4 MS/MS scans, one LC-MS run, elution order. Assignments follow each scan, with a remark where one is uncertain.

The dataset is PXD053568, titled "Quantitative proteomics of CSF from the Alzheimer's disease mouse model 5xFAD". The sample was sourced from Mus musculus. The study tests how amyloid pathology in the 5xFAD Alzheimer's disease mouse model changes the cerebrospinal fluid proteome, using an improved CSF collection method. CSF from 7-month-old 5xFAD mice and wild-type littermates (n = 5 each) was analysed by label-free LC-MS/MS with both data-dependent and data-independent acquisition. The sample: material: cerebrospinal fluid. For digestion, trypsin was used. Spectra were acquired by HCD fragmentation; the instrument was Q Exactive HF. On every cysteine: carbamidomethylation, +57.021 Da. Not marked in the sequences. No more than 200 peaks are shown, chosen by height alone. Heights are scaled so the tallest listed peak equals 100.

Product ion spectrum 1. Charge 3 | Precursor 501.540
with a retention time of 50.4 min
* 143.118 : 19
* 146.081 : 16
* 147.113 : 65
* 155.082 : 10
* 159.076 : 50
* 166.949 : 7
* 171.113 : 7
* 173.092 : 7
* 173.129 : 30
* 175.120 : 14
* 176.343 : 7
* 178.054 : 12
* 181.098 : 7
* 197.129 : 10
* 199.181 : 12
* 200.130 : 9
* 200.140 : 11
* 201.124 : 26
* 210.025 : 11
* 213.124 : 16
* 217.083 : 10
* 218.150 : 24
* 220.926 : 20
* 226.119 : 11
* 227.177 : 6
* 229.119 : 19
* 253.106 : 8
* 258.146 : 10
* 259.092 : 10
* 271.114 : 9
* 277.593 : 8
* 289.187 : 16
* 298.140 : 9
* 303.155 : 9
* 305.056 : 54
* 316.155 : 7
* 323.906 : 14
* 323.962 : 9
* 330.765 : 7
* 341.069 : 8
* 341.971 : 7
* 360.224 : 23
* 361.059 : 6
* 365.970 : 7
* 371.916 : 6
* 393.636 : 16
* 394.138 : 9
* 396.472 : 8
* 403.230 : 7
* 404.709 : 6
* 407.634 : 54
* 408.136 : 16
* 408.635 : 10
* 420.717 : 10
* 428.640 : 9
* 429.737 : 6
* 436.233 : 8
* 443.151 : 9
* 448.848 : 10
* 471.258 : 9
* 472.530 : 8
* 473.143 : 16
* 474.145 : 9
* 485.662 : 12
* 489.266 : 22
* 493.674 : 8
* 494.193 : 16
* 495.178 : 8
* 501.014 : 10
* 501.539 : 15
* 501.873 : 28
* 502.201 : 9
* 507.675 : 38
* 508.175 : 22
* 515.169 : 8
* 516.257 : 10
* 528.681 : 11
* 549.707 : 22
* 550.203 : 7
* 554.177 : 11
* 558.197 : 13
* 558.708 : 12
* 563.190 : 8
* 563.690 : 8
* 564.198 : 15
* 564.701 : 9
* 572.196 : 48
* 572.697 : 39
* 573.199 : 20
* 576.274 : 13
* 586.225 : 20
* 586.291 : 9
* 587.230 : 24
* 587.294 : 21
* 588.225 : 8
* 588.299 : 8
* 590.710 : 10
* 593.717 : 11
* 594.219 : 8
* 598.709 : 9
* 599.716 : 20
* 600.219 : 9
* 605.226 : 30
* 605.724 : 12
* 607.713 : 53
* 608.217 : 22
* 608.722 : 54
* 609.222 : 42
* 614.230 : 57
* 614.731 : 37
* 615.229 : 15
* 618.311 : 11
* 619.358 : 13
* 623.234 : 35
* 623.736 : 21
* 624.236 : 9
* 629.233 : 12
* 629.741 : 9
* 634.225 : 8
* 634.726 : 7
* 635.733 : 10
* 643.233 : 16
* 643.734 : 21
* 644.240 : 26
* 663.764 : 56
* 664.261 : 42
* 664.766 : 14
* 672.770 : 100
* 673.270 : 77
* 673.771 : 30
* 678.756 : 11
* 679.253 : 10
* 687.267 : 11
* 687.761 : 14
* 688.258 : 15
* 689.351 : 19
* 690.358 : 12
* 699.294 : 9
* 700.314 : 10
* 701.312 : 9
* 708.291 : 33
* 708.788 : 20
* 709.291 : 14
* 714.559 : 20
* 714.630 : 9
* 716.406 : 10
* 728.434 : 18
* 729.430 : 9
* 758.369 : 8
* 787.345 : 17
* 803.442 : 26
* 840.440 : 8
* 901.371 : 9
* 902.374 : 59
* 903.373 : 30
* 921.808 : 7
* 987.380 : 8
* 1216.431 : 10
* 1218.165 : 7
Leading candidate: SAVEEMEAEEAAAK, carrying a calcium ion in place of two protons (+37.947 Da) at an undetermined site
Confidence in the match: high
Also possible: n/a
Matched peaks:
- 147.113: y1
- 218.150: y2
- 289.187: y3
- 360.224: y4
- 489.266: y5
- 618.311: y6
- 689.351: y7
- 987.380: y9
- 494.193: y9^2
- 558.708: y10^2
- 623.234: y11^2
- 672.770: y12^2
- 448.848: y12^3
- 708.291: y13^2
- 472.530: y13^3
- 159.076: b2
- 258.146: b3
- 200.140: y2-H2O
- 201.124: y2-NH3
- 471.258: y5-H2O
- 549.707: y10-H2O^2
- 614.230: y11-H2O^2
- 663.764: y12-H2O^2
- 501.539: p^3
- 614.731: y11-H2O^2 13C
- 615.229: y11-H2O^2 13C2
- 623.736: y11^2 13C
- 624.236: y11^2 13C2
- 664.261: y12-H2O^2 13C
- 664.766: y12-H2O^2 13C2
- 673.270: y12^2 13C
- 673.771: y12^2 13C2
- 690.358: y7 13C
- 708.788: y13^2 13C
- 709.291: y13^2 13C2

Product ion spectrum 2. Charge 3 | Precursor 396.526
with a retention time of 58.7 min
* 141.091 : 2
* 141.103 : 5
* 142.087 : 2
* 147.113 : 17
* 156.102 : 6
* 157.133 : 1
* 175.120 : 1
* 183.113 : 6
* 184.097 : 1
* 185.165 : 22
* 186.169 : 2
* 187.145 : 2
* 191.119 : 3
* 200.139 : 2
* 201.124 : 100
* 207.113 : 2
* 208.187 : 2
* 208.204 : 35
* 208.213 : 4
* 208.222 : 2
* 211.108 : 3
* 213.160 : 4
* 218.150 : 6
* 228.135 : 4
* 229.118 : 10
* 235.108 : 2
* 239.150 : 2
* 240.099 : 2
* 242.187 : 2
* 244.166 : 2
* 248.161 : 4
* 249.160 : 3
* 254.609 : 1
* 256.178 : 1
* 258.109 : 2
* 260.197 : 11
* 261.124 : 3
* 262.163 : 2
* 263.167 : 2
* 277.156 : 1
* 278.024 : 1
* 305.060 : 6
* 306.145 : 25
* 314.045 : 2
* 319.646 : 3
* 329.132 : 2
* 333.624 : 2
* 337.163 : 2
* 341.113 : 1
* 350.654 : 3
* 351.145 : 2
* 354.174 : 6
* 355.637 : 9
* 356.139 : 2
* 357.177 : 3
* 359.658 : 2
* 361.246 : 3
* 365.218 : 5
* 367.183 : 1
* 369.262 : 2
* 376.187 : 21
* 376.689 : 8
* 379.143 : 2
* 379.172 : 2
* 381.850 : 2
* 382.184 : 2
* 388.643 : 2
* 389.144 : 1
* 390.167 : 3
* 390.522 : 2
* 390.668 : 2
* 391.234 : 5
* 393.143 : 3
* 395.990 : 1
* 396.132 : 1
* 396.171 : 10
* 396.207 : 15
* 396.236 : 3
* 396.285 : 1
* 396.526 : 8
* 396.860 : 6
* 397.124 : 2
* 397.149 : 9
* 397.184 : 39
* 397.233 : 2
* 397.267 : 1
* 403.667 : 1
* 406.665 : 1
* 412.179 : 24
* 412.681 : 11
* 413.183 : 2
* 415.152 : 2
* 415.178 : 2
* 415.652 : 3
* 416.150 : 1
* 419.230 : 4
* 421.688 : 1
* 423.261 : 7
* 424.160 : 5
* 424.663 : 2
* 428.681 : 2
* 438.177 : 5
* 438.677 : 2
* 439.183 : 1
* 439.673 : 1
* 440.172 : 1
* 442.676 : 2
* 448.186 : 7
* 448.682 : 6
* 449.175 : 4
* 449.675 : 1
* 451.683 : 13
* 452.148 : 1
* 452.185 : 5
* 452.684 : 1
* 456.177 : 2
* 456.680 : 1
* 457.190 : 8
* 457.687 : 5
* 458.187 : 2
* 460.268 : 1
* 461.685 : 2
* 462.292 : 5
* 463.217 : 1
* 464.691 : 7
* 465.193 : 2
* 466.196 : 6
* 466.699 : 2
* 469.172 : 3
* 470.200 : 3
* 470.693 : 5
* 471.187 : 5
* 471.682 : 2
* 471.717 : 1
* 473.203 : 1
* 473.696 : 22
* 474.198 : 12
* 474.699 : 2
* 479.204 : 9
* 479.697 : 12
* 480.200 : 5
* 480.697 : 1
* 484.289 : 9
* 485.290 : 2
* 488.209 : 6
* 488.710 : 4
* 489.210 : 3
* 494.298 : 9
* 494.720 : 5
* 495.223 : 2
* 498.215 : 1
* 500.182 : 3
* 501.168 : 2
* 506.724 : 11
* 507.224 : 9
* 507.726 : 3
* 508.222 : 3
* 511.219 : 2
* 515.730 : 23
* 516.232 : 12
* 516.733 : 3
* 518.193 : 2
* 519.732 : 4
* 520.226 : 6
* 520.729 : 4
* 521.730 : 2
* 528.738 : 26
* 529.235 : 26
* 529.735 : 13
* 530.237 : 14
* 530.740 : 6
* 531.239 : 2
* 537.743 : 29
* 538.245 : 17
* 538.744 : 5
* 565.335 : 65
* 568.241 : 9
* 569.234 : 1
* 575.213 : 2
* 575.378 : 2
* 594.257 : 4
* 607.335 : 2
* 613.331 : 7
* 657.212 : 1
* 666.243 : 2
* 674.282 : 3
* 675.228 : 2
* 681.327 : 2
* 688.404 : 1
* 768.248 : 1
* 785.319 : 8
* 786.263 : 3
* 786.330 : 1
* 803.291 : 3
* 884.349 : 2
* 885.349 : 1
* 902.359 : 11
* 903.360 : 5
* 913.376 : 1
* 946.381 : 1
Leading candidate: LVQEVTDFAK, carrying a calcium ion in place of two protons (+37.947 Da) at an undetermined site
Confidence in the match: high
Also possible: n/a
Matched peaks:
- 147.113: y1
- 218.150: y2
- 365.218: y3
- 183.113: y3^2
- 518.193: y4
- 359.658: y6^2
- 488.209: y8^2
- 537.743: y9^2
- 213.160: b2
- 200.139: y2-H2O
- 201.124: y2-NH3
- 500.182: y4-H2O
- 501.168: y4-NH3
- 350.654: y6-H2O^2
- 351.145: y6-NH3^2
- 415.178: y7-H2O^2
- 479.204: y8-H2O^2
- 479.697: y8-NH3^2
- 528.738: y9-H2O^2
- 529.235: y9-NH3^2
- 185.165: a2
- 390.522: p-H2O^3
- 396.526: p^3
- 357.177: VQE internal
- 186.169: a2 13C
- 396.860: p^3 13C
- 480.200: y8-NH3^2 13C
- 480.697: y8-NH3^2 13C2
- 488.710: y8^2 13C
- 489.210: y8^2 13C2
- 529.735: y9-NH3^2 13C
- 530.237: y9-NH3^2 13C2
- 530.740: y9-NH3^2 13C3
- 538.245: y9^2 13C
- 538.744: y9^2 13C2

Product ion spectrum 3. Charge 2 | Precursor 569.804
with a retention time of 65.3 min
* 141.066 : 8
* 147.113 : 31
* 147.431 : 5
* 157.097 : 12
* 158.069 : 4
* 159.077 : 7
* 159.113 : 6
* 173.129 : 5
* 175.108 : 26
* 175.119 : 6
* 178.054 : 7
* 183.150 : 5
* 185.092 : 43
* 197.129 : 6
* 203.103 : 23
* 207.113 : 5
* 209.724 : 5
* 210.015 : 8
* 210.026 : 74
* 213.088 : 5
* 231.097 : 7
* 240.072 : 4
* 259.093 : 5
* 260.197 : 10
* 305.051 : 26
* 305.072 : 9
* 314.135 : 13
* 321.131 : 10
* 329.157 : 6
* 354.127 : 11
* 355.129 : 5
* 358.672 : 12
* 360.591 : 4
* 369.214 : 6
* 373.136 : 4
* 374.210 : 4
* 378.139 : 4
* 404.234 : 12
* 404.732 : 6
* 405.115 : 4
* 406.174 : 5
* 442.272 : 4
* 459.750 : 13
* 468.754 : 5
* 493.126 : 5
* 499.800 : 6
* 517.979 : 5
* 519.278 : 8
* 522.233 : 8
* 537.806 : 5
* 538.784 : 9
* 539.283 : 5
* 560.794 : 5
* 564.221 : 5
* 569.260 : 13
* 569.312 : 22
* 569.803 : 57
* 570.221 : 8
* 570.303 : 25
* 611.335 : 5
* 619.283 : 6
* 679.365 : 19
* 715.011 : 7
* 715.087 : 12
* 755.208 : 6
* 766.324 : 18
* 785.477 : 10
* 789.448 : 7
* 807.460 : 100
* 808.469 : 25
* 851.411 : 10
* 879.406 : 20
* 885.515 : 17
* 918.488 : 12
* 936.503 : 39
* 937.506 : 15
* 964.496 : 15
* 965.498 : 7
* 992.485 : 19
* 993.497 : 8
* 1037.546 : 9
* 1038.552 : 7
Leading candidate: TTEPVSELLK with a sodium ion in place of a proton (+21.982 Da) (unlocalised)
Confidence in the match: high
Also possible: n/a
Matched peaks:
- 147.113: y1
- 260.197: y2
- 611.335: y5
- 807.460: y7
- 404.234: y7^2
- 936.503: y8
- 468.754: y8^2
- 1037.546: y9
- 519.278: y9^2
- 203.103: b2
- 766.324: b7
- 879.406: b8
- 992.485: b9
- 789.448: y7-H2O
- 918.488: y8-H2O
- 459.750: y8-H2O^2
- 185.092: b2-H2O
- 314.135: b3-H2O
- 175.108: a2
- 851.411: a8
- 964.496: a9
- 560.794: p-H2O^2
- 569.803: p^2
- 197.129: PV internal
- 213.088: TE-H2O internal
- 231.097: TE internal
- 404.732: y7^2 13C
- 570.303: p^2 13C
- 808.469: y7 13C
- 937.506: y8 13C
- 965.498: a9 13C
- 993.497: b9 13C
- 1038.552: y9 13C

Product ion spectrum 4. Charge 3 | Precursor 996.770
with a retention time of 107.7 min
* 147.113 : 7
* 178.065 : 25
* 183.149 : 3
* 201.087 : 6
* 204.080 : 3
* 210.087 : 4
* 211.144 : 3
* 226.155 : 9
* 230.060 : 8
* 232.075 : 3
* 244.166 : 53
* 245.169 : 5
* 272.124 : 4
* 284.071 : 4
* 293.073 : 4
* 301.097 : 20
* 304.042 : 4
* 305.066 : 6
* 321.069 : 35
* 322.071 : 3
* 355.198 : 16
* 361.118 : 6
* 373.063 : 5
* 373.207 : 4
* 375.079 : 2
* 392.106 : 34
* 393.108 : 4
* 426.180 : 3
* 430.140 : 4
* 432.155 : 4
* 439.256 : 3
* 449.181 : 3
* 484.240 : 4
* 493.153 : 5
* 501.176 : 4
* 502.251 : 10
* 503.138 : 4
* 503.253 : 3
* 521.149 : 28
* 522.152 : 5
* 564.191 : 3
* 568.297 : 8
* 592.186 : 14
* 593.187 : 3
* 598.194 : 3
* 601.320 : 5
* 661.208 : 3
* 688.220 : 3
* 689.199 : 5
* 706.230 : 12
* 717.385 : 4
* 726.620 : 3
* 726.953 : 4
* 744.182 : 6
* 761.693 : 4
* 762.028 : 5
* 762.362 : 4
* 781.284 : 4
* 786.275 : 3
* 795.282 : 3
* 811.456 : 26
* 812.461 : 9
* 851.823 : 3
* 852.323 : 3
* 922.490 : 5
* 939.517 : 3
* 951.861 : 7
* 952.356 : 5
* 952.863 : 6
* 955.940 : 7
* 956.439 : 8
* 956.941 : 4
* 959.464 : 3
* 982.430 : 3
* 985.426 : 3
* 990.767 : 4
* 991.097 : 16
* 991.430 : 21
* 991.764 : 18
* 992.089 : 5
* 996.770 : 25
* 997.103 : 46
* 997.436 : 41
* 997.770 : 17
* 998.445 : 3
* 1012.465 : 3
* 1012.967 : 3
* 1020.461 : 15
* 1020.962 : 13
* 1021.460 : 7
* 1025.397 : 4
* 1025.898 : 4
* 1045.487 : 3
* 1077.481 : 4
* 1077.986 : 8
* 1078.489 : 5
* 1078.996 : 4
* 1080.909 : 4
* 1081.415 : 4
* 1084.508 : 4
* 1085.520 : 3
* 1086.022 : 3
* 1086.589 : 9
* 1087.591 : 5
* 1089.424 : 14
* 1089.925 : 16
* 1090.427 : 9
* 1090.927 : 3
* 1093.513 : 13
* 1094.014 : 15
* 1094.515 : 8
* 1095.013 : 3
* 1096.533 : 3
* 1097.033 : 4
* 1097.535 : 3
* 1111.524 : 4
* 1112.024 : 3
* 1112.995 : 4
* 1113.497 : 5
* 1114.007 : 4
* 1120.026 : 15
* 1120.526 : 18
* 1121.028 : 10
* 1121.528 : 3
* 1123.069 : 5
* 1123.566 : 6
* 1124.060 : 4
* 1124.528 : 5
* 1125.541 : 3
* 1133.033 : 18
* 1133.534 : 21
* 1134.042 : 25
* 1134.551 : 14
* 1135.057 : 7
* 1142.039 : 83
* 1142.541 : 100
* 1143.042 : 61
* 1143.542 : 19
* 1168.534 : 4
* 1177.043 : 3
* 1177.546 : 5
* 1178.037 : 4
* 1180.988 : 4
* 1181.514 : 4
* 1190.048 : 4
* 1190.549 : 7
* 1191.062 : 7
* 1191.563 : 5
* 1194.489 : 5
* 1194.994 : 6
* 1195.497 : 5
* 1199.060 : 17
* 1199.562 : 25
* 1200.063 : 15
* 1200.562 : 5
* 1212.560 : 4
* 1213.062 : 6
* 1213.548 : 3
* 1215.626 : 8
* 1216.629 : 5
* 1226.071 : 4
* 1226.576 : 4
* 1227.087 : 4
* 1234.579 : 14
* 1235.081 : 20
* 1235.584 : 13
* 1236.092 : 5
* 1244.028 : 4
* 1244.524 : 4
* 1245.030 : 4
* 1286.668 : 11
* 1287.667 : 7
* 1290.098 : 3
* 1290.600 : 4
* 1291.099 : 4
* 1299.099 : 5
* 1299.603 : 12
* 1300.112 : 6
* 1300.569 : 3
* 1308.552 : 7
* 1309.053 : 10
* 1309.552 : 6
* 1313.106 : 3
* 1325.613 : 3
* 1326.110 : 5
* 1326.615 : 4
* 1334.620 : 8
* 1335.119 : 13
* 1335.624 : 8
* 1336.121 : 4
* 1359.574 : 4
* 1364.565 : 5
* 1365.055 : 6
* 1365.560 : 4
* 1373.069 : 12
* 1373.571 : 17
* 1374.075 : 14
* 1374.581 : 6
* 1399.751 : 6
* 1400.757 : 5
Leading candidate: unknown